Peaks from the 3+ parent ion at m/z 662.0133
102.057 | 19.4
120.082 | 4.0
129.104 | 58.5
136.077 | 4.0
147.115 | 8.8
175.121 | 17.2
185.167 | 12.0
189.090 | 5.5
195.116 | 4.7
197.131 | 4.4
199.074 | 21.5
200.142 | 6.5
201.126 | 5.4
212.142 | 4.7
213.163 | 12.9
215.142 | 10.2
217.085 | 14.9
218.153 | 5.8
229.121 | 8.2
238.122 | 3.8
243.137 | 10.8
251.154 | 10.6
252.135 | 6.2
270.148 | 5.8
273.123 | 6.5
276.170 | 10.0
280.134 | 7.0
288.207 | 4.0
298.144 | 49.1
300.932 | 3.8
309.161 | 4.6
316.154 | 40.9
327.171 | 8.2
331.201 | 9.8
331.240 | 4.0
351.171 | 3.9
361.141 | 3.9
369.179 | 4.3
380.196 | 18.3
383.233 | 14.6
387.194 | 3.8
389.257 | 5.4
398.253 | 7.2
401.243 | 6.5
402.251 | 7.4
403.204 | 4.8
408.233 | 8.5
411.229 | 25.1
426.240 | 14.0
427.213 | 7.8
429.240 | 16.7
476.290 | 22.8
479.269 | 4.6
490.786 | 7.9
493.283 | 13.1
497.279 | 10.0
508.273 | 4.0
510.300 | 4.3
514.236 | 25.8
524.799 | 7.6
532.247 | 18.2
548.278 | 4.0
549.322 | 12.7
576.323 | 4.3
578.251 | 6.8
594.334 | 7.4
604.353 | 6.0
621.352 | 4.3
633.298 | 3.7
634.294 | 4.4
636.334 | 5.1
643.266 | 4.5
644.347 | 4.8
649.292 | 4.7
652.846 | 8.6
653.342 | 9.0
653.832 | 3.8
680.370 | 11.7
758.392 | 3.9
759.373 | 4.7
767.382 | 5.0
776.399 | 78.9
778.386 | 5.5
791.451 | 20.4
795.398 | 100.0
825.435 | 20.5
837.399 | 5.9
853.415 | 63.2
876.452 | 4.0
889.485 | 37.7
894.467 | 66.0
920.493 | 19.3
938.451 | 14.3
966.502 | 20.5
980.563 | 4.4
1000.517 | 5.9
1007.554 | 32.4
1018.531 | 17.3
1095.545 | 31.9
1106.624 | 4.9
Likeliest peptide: LHEITSGDIEIDGQSITR (confidence 99%)
Molecular formula: C83H138N24O32
Theoretical neutral mass: 1982.9909 Da
Matched intensity: 31%
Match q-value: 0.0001
Organism: Carnobacterium maltaromaticum
Labelled peaks:
102.057,imm E
175.121,y1
251.154,b2
273.123,internal GQS
276.170,y2
361.141,internal TSGD
380.196,b3
389.257,y3
427.213,b8++
476.290,y4
493.283,b4
548.278,b10++
576.323,b5-H2O
594.334,b5
604.353,y5
644.347,y6-NH3
758.392,y7-H2O
759.373,y7-NH3
776.399,y7
853.415,b8
889.485,y8
966.502,b9
1000.517,y9-H2O
1018.531,y9
1095.545,b10

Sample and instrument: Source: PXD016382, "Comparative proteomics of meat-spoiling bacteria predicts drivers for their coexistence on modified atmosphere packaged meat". Sample details: material: bacterial cells; medium: meat simulation medium; time: exponential growth phase. enzyme=trypsin. The fragmentation method was HCD, and the measurements were made on Q Exactive HF-X.